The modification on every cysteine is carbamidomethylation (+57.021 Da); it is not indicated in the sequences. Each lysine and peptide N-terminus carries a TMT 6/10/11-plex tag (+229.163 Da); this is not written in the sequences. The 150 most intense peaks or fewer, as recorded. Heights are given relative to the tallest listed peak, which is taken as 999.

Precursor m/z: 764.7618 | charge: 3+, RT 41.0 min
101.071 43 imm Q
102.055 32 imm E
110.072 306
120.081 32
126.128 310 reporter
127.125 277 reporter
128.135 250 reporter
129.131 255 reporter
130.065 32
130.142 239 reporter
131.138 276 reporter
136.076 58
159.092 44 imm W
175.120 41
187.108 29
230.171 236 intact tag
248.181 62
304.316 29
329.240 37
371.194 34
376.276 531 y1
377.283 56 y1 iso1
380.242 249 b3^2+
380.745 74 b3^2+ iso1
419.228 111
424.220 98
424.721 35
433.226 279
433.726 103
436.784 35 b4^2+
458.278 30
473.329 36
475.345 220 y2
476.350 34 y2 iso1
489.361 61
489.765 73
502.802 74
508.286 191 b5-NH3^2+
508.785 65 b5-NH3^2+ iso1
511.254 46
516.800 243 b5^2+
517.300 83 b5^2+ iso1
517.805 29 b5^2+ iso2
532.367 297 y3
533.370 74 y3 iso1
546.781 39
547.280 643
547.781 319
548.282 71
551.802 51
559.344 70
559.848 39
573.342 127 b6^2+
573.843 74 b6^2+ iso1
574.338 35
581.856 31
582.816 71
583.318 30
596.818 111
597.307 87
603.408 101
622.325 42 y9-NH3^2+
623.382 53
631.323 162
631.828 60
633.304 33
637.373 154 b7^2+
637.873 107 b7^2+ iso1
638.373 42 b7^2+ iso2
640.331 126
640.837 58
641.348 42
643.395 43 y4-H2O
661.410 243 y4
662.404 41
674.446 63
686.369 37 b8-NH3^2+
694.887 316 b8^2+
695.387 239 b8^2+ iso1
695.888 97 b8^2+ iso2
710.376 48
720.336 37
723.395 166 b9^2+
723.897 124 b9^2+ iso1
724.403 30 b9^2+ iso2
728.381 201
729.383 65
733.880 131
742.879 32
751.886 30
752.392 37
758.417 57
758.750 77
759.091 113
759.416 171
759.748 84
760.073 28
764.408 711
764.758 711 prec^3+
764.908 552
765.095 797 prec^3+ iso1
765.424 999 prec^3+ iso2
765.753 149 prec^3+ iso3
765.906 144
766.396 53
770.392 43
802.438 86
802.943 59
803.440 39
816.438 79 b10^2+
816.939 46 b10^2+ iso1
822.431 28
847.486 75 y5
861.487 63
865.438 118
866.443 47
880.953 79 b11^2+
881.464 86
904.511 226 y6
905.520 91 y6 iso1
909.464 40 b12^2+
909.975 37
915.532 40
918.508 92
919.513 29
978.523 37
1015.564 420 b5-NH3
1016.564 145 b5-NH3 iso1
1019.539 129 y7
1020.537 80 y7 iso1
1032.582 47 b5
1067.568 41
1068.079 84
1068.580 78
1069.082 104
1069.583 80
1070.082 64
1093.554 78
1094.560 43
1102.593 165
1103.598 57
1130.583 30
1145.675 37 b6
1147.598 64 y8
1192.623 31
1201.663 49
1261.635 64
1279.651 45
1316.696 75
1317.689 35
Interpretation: KGDICIQDGWEGVK - 99%
Modifications: only the fixed ones
Elemental formula: C93[13C]12H169N22[15N]3O29S
Monoisotopic mass: 2291.2552 Da
Matched intensity: 55%
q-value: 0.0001
Protein match: small monomeric GTPase (Rab39a, D3ZZP2)
Organism: Rattus norvegicus
Measured neutral mass: 2291.264 Da
Residues whose order the peaks leave open: K1-D3

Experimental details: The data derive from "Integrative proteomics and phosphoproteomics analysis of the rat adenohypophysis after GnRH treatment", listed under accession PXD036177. Sample origin: Rattus norvegicus. Sample conditions: material: adenohypophysis; multiplexed conditions: negative control and GnRH (gonadorelin) treated. Digestion of the proteins employed trypsin. Peptides were fragmented with HCD and the spectra were recorded on Q Exactive HF.